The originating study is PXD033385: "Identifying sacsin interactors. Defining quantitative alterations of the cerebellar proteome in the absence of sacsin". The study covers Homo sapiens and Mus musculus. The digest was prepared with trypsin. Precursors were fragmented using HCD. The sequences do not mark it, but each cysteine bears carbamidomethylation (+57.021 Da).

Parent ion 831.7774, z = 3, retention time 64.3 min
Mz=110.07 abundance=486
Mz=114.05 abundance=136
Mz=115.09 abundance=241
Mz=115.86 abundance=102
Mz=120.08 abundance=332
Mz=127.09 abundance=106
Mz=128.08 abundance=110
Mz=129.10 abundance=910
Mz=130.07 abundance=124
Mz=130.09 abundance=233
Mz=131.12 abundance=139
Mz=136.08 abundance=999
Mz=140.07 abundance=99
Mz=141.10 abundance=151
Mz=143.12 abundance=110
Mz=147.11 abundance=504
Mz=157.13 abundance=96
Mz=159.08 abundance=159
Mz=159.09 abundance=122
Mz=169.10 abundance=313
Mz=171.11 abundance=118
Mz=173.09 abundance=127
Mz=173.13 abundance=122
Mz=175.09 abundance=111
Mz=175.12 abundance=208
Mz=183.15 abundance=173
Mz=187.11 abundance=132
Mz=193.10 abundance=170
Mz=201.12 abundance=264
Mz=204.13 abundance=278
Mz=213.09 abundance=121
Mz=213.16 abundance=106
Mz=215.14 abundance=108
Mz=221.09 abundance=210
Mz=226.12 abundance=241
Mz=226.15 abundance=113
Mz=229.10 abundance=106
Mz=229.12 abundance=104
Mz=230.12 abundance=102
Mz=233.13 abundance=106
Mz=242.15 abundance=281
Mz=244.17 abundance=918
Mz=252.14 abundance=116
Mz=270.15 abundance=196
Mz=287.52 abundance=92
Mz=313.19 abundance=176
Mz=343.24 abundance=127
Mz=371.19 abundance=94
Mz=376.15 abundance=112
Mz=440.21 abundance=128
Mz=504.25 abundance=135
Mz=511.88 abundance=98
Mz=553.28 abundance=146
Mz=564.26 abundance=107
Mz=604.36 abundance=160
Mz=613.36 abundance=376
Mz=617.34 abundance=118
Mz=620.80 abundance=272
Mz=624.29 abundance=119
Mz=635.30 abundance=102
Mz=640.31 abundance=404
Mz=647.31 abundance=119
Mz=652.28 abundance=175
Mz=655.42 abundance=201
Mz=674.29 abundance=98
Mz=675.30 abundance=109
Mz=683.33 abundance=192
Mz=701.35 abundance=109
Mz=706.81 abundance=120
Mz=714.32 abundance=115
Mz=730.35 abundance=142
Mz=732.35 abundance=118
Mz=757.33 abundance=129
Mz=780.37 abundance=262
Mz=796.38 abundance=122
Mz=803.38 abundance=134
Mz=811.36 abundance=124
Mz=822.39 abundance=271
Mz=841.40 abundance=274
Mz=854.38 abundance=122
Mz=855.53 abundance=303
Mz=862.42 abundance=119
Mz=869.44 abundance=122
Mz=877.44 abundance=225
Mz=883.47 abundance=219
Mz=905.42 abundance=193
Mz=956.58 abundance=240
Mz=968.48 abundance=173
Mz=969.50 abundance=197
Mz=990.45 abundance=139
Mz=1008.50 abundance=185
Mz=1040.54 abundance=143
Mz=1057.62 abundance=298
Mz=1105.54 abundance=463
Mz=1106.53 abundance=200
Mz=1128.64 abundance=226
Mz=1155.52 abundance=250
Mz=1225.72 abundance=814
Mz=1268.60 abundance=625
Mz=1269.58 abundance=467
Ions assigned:
- y1 +K, 147.11
- y2 +P, 244.17
- y3 +V, 343.24
- y6 +VNV, 655.42
- y8 +SL, 855.53
- y9 +T, 956.58
- y10 +T, 1057.62
- y11 +A, 1128.64
- y12 +P, 1225.72
- y12 2+, 613.36
- b5, 617.34
- b7 +PY, 877.44
- b9 +PM, 1105.54
- b9 2+, 553.28
- b10 +Y, 1268.60
- b11 2+ +P, 683.33
- b17 2+, 969.50
- y1-H2O, 129.10
- y1-NH3, 130.09
- y2-H2O, 226.15
- y12-H2O 2+, 604.36
- a2, 183.15
- int(PAT-H2O), 252.14
- int(PAT), 270.15
- int(VNV), 313.19
- int(PATT), 371.19
- int(PDY), 376.15
- int(PDYK), 504.25
- int(PYPMY), 652.28
- Imm-Y, 136.08
Possible sequences:
1) LPDYKPYPMYPATTSLVNVVPK | near certain
Modified residues: none; Formula: C118H181N25O32S; Calculated monoisotopic mass: 2492.3025 Da; Matched intensity: 45%; Bond coverage: 13 of 21; Precursor neutral mass: 2492.310 Da; Residues whose order the peaks leave open: L1-K5, P6-Y7, P8-M9, S15-L16, N18-V19